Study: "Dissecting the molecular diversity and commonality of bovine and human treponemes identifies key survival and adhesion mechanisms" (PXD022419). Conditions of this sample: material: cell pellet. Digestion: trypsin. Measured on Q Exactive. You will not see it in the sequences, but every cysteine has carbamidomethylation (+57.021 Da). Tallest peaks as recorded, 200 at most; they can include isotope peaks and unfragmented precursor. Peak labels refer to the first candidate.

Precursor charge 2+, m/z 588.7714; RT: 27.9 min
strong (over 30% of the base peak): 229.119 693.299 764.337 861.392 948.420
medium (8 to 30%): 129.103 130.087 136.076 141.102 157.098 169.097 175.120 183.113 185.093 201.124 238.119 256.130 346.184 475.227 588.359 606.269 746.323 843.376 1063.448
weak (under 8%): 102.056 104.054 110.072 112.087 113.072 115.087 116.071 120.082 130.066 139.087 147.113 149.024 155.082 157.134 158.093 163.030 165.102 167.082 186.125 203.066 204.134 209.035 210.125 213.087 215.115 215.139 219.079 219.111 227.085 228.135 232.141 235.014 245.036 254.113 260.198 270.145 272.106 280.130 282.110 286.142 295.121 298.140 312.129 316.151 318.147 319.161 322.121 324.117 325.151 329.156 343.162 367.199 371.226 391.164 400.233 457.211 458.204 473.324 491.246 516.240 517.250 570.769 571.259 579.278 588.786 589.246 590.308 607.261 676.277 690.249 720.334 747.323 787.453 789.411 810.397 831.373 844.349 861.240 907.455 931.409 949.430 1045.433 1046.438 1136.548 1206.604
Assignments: y6 (693.30) | y8 (861.39) | y7 (764.34) | b2 (229.12) | y9 (948.42) | y10 (1063.45) | internal PA-CO (141.10) | a2 (201.12) | y5 (606.27) | internal SP-CO (157.10) | y4 (475.23) | internal PA (169.10) | y3 (346.18) | internal SP (185.09) | internal SPA-H2O (238.12) | y1 (175.12) | internal SPA (256.13) | y8-H2O (843.38) | y7-H2O (746.32) | internal SP-H2O (167.08) | y3-NH3 (329.16) | y2 (232.14) | y1-NH3 (158.09) | y10-H2O (1045.43) | immonium M (104.05) | immonium E (102.06) | internal DS (203.07) | b3 (316.15) | y6-NH3 (676.28) | b3-H2O (298.14) | immonium R-NH3 (112.09) | internal SM (219.08) | y2-NH3 (215.12) | y9 isotope (949.43) | y4-NH3 (458.20) | y5-NH3++ (295.12) | internal SPAS (343.16) | y4-H2O (457.21) | y10-H2O isotope (1046.44) | y7-H2O isotope (747.32)
Proposed peptides:
#1 IDSPASMENGR, probability 0.99
Molecular formula: C46H77N15O19S
Share of listed intensity explained: 74%
Bond coverage: 10 of 10
Source protein: DUF1565 domain-containing protein (HMPREF9195_00873, A0AA87NR68)
Protein positions: 295-305
Neutral mass: 1175.528 Da
Order not fixed by the main ion series: none